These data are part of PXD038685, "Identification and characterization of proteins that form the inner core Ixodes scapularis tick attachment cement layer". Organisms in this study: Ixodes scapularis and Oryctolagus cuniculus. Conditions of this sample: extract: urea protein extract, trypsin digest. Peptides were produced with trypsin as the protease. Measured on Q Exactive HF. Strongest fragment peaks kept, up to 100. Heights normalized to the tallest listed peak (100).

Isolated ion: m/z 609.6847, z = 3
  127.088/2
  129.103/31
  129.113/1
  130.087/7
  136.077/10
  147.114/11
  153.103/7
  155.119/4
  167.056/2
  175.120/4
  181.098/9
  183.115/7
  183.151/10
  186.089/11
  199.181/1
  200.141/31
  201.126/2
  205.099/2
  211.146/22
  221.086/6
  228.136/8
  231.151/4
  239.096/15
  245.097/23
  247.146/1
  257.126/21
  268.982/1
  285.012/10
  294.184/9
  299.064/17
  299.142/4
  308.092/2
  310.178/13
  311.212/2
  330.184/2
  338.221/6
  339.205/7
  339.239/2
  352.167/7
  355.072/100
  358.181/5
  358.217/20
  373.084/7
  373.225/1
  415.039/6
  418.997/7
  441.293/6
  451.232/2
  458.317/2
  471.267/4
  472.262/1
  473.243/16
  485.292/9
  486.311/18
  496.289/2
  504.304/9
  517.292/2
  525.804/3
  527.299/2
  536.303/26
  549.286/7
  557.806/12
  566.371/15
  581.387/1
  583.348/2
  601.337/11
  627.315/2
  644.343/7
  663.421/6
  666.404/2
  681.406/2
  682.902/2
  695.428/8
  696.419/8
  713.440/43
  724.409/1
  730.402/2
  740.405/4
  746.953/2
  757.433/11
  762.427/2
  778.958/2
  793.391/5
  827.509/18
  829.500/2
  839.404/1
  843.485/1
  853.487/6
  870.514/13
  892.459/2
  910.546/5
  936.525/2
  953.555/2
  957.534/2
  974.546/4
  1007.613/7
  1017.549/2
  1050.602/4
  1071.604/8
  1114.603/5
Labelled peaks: y1 +K (147.114), y2 +Y (310.178), y3 +Y (473.243), y4 +K[+43.0058] (644.343), y5 +L (757.433), y6 +L (870.514), y7 +M[+15.9949] (1017.549), y8 +P (1114.603), y8++ (557.806), b2 +NL (228.136), b5 +KPL (566.371), b6 +F (713.440), b8 +PM[+15.9949] (957.534), y1-H2O (129.103), y1-NH3 (130.087), y4-NH3 (627.315), y5-NH3 (740.405), y6-NH3 (853.487), y7-CH4SO (953.555), y8-CH4SO (1050.602), y8-CH4SO++ (525.804), b3-H2O (338.221), b3-NH3 (339.205), b6-H2O (695.428), b6-NH3 (696.419), b9-NH3++ (527.299), b10-H2O++ (583.348), a2 (200.141), internal LKP (339.239), internal PM[+15.9949]L (358.181), internal PLF (358.217), internal PM[+15.9949]LL (471.267), internal KPLF (486.311), Imm-Y (136.077)
Leading candidate: NLKPLFPM[+15.9949]LLK[+43.0058]YYK, 90%
Modified residues: oxidation on M8 and carbamylation on K11
Molecular formula: C89H139N19O20S
Mass error: +8.6 ppm
Intensity explained: 41%
Cleavages seen: 10 of 13
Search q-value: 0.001
Measured neutral mass: 1826.032 Da
Residues the ladder does not order: N1-L2, K3-L5